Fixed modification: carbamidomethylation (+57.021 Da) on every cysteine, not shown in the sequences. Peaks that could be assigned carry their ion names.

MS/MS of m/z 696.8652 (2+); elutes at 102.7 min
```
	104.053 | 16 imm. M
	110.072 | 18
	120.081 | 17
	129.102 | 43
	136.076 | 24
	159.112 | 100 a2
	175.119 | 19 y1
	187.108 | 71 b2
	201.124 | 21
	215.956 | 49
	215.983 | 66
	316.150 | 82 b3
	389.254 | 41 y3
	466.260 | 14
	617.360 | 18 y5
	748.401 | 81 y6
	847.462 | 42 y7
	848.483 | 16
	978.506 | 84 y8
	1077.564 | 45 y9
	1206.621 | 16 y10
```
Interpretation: SVEVMVMLDTLR (prob. 99%)
Modifications: none
Elemental formula: C59H105N15O19S2
Calculated monoisotopic mass: 1391.7153 Da
Precursor error: +0.4 ppm
Cleavages seen: 8 of 11
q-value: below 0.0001
Protein: ATP-dependent helicase/nuclease subunit A (addA, Q8DT76)
Position in protein: 614-625
Species: Streptococcus mutans

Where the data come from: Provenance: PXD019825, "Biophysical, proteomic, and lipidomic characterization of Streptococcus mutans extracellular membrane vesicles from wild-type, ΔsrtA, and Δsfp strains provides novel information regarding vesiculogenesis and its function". The sample is from Streptococcus mutans serotype C. Digestion protease: trypsin. MS/MS acquired on Q Exactive HF.